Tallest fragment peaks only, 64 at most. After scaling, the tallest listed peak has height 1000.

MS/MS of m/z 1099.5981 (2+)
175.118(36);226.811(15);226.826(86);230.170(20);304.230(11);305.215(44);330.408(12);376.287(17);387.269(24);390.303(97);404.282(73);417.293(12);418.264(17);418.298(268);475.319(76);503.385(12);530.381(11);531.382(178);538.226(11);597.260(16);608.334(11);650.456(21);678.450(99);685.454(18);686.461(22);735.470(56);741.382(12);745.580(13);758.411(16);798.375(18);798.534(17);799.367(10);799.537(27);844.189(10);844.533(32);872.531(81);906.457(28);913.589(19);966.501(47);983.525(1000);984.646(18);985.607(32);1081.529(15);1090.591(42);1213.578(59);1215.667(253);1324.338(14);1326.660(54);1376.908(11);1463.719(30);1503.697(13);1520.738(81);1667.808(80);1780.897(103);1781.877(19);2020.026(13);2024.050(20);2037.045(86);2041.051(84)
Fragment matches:
- 175.118: y1 +R
- 387.269: y3 +LV
- 758.411: y6 +NQE
- 983.525: y8 +PQ
- 1213.578: y10 +DD
- 1326.660: y11 +L
- 1463.719: y12 +H
- 1520.738: y13 +G
- 1667.808: y14 +F
- 1780.897: y15 +L
- 418.298: b1 +[TMTpro]-I
- 531.382: b2 +L
- 678.450: b3 +F
- 735.470: b4 +G
- 872.531: b5 +H
- 985.607: b6 +L
- 1215.667: b8 +DD
- 608.334: b8++
- 906.457: b13++
- 2024.050: b15 +LV
- 741.382: y6-NH3
- 966.501: y8-NH3
- 1081.529: y9-NH3
- 1503.697: y13-NH3
- 390.303: a1
- 503.385: a2
- 650.456: a3
- 844.533: a5
- 1090.591: prec-H2O++
- 597.260: int. PQNQE
- 305.215: cleaved tag
Peptide: [TMTpro]-ILFGHLDDPQNQELVR (0.99)
Elemental formula: C92[13C]7H157N25[15N]2O29
Monoisotopic mass: 2197.1816 Da
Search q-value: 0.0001
Protein's organism: Bdellovibrio bacteriovorus
Precursor neutral mass: 2197.182 Da
Order not fixed by the main ion series: P9-Q10, N11-E13, L14-V15

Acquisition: Species: Bdellovibrio bacteriovorus HD100. Sample conditions: strain: HD100 and K-12 MG1655; material: cell pellet; genotype: wild type; medium: Ca/HEPES buffer. Enzyme used for proteolysis: trypsin. The peptides were measured on Orbitrap Fusion Lumos.